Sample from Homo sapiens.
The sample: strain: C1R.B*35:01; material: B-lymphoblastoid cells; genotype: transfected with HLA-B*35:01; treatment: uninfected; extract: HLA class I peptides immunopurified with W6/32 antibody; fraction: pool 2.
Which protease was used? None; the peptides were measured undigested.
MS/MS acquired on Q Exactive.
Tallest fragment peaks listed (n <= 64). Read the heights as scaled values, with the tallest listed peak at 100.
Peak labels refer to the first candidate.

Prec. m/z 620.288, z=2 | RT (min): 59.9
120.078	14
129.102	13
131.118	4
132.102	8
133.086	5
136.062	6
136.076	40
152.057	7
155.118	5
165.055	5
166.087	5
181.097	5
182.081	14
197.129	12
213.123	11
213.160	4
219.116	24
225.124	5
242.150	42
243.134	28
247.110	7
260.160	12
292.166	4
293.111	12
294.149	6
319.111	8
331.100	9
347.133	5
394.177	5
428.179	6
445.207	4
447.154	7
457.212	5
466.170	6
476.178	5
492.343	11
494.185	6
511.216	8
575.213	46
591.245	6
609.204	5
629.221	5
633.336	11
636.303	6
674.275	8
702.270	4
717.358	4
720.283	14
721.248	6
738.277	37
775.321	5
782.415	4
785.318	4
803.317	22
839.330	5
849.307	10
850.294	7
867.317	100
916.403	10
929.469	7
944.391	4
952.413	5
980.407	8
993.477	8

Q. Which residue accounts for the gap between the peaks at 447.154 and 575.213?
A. Here the gap is 128.059, a match for glutamine (Q) with its residue mass of 128.059.

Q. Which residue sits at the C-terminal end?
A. L/I, that is, leucine or isoleucine.

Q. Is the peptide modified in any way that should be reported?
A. Yes. Present: oxidation on M1.

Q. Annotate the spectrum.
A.
* 132.102 = y1
* 260.160 = y2
* 447.154 = b4
* 575.213 = b5
* 738.277 = b6
* 867.317 = b7
* 980.407 = b8
* 242.150 = y2-H2O
* 243.134 = y2-NH3
* 181.097 = b2-CH4SO
* 511.216 = b5-CH4SO
* 674.275 = b6-CH4SO
* 721.248 = b6-NH3
* 803.317 = b7-CH4SO
* 849.307 = b7-H2O
* 850.294 = b7-NH3
* 916.403 = b8-CH4SO
* 839.330 = a7
* 952.413 = a8
* 293.111 = YE internal
* 428.179 = PSDQ internal
* 494.185 = SDQY internal
* 591.245 = PSDQY internal
* 720.283 = PSDQYE internal
* 136.076 = Y immonium

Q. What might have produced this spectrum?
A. M[Oxidation]PSDQYELQL (99%)

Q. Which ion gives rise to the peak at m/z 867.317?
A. The m/z 867.317 peak is b7, meaning the first 7 residues (MPSDQYE), charge 1+.

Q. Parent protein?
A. Nuclear pore membrane glycoprotein 210 (NUP210, Q8TEM1), residues 276 to 285.